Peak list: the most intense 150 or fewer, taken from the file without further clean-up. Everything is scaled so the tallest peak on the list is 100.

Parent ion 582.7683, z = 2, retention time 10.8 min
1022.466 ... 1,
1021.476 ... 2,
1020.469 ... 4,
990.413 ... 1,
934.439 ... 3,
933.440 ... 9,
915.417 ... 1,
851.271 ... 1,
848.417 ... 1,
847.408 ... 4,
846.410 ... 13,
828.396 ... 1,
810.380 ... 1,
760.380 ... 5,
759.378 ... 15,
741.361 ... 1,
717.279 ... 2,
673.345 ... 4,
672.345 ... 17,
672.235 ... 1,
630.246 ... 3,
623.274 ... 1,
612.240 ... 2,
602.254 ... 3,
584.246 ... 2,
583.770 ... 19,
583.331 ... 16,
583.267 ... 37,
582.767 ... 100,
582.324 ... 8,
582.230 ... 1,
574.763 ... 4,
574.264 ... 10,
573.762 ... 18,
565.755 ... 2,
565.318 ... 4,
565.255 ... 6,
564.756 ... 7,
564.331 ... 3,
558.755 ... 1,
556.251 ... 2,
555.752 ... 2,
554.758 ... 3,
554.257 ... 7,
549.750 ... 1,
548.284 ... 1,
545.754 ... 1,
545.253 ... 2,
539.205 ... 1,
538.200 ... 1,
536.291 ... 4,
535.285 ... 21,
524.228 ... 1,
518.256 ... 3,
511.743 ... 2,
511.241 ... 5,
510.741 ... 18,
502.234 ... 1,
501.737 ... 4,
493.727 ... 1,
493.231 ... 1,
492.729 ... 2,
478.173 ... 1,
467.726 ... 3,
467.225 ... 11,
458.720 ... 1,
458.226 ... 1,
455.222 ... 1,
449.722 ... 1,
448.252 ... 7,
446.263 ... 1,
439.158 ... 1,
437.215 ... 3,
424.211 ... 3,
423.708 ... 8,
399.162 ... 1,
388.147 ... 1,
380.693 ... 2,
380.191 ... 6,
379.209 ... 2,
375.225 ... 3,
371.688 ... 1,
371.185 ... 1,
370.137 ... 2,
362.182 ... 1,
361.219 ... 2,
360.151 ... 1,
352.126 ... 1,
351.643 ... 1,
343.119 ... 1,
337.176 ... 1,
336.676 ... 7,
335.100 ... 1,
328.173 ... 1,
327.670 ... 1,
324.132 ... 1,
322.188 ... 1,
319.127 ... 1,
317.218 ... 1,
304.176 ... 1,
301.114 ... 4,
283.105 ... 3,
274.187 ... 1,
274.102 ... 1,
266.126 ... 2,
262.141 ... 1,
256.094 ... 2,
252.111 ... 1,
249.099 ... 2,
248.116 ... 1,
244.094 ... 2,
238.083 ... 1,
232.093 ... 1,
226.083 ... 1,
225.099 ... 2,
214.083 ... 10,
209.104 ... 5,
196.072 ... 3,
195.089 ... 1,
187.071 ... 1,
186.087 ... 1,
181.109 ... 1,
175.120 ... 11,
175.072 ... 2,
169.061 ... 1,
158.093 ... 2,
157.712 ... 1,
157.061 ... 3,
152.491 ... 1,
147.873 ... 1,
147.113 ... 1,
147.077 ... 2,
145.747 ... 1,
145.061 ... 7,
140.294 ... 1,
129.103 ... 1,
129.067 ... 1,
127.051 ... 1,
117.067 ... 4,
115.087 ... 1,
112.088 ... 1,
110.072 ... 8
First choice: GSSSSSHSSSVR
Conf.: confident, 99%
Modifications: none | Calculated mass: 1163.5167 Da | Protein: Collagen alpha-1(XVII) chain (COL17A1, Q9UMD9) | Organism: Homo sapiens | Measured neutral mass: 1163.522 Da
Interpreted peaks: 110.072 is imm H, 112.088 is imm R-NH3, 117.067 is a(2), 127.051 is b(2)-H2O, 145.061 is b(2), 147.077 is internal-SS-CO, 157.061 is internal-SS-H2O, 158.093 is y(1)-NH3, 175.072 is internal-SS, 175.120 is y(1), 214.083 is b(3)-H2O, 225.099 is internal-SH, 232.093 is b(3), 274.187 is y(2), 301.114 is b(4)-H2O, 319.127 is b(4), 327.670 is y(6)-H2O^2+, 328.173 is y(6)-H2O^2+ isotope, 336.676 is y(6)^2+, 337.176 is y(6)^2+ isotope, 361.219 is y(3), 371.185 is y(7)-H2O^2+, 371.688 is y(7)-H2O^2+ isotope, 380.191 is y(7)^2+, 380.693 is y(7)^2+ isotope, 388.147 is b(5)-H2O, 399.162 is internal-SSSH, 423.708 is y(8)^2+, 424.211 is y(8)^2+ isotope, 448.252 is y(4), 458.226 is y(9)-H2O^2+, 467.225 is y(9)^2+, 467.726 is y(9)^2+ isotope, 501.737 is y(10)-H2O^2+, 502.234 is y(10)-H2O^2+ isotope, 510.741 is y(10)^2+, 511.241 is y(10)^2+ isotope, 511.743 is y(10)^2+ 2nd isotope, 518.256 is y(5)-NH3, 535.285 is y(5), 536.291 is y(5) isotope, 545.253 is y(11)-H2O^2+, 545.754 is y(11)-H2O^2+ isotope, 554.257 is y(11)^2+, 554.758 is y(11)^2+ isotope, 573.762 is prec-H2O^2+, 574.264 is prec-H2O^2+ isotope, 574.763 is prec-H2O^2+ 2nd isotope, 582.767 is prec^2+, 583.267 is prec^2+ isotope, 583.770 is prec^2+ 2nd isotope, 602.254 is a(7), 612.240 is b(7)-H2O, 630.246 is b(7), 672.345 is y(6), 673.345 is y(6) isotope, 717.279 is b(8), 741.361 is y(7)-H2O, 759.378 is y(7), 760.380 is y(7) isotope, 828.396 is y(8)-H2O, 846.410 is y(8), 847.408 is y(8) isotope, 848.417 is y(8) 2nd isotope, 933.440 is y(9), 934.439 is y(9) isotope, 990.413 is b(11), 1020.469 is y(10), 1021.476 is y(10) isotope

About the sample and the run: Origin (species): Homo sapiens. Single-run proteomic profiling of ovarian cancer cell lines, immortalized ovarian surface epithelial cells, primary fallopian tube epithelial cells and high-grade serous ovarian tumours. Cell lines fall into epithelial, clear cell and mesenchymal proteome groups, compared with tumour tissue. The sample: material: cell line; clinical group: cervical cancer; strain: ME180C13. Peptides were produced with trypsin as the protease. Fragmentation = HCD.